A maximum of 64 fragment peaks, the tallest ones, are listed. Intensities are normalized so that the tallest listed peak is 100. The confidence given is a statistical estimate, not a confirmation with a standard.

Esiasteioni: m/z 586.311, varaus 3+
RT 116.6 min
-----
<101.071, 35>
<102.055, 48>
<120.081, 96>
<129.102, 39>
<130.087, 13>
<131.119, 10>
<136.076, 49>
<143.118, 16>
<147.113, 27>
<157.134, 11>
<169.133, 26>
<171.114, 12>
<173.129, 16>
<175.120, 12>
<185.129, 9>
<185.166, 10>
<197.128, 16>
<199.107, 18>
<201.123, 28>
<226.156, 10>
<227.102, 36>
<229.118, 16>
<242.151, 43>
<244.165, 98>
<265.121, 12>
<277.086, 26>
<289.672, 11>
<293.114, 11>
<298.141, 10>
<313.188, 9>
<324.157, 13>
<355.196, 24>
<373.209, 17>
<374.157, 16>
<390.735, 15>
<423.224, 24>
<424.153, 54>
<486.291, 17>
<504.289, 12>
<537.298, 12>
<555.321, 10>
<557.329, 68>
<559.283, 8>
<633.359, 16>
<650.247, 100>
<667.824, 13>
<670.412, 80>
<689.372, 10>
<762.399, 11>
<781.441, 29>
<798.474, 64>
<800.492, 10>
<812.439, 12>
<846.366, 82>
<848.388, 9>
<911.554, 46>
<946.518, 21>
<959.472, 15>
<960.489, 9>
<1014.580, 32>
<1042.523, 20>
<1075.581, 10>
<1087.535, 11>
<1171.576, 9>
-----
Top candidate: M[Oxidation]EFPEPVIQIAIEPK (99%)
Modifications: oxidation on M1
Formula: C81H129N17O24S
Calculated mass: 1755.9117 Da
Intensity explained: 72%
Measured neutral mass: 1755.911 Da
Residues whose order the peaks leave open: P4-E5, P6-V7
What each peak is: Q immonium = 101.071 | E immonium = 102.055 | F immonium = 120.081 | y1-H2O = 129.102 | y1-NH3 = 130.087 | y1 = 147.113 | IA-CO internal = 157.134 | PV-CO internal = 169.133 | IA internal = 185.129 | PV internal = 197.128 | PE-CO internal = 199.107 | y2-H2O = 226.156 | PE internal = 227.102 | IQ internal = 242.151 | y2 = 244.165 | b2 = 277.086 | QIA internal = 313.188 | PEP internal = 324.157 | y3-H2O = 355.196 | y3 = 373.209 | y7-H2O^2+ = 390.735 | PEPV internal = 423.224 | b3 = 424.153 | y4 = 486.291 | y14^3+ = 537.298 | y5 = 557.329 | b5 = 650.247 | y6 = 670.412 | y7-NH3 = 781.441 | y7 = 798.474 | b7 = 846.366 | y8 = 911.554

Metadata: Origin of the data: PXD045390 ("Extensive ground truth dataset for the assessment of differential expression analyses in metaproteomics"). The enzyme used for digestion was trypsin. The peptide ions were fragmented by HCD; the mass spectrometer was Orbitrap Exploris 480.